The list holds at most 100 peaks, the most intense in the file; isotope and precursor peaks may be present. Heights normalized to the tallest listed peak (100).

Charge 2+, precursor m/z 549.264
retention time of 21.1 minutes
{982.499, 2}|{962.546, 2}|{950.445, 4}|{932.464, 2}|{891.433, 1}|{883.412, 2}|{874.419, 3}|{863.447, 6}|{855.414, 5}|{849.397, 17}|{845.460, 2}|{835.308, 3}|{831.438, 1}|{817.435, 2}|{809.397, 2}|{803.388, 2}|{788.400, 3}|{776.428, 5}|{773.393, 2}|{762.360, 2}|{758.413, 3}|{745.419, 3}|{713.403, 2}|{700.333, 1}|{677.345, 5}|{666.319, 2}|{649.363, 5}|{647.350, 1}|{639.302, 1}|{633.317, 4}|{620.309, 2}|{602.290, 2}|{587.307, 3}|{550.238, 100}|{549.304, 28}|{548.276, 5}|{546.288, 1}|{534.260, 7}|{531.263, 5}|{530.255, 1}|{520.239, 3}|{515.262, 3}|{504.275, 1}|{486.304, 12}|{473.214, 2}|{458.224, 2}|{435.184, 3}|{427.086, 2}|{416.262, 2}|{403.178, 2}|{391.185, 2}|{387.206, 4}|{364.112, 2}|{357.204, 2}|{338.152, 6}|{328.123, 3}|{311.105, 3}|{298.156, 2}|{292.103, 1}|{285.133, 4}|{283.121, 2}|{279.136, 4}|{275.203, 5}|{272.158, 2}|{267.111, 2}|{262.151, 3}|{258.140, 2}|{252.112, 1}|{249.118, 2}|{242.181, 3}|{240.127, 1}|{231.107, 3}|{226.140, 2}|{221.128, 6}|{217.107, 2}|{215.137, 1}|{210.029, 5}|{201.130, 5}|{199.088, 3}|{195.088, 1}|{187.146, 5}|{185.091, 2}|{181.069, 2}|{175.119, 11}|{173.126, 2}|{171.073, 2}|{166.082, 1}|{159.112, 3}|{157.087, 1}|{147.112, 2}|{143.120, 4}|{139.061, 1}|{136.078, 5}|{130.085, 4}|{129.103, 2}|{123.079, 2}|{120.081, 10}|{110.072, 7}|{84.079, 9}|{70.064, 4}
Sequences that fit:
  FTSELEESR, 99%
Theoretical neutral mass: 1096.5037 Da | Observed mass: 1096.513 Da | Residues whose order the peaks leave open: none
Fragment ions: 849.397 [y7]; 175.119 [y1]; 120.081 [imm. F]; 221.128 [a2]; 633.317 [y5]; 950.445 [y8]; 262.151 [y2]; 520.239 [y4]; 762.360 [y6]; 252.112 [y4-NH3²⁺]

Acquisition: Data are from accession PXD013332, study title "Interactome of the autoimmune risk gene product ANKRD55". The sample material stems from Homo sapiens. Experimental condition: strain: HEK293; material: cells; genotype: overexpression of FLAG-ANKRD55 isoform 001; extract: total protein extract, FLAG immunoprecipitate; method: nanoLC-MS/MS, LTQ Orbitrap XL, DDA CID. Enzyme: trypsin. The method of fragmentation was CID.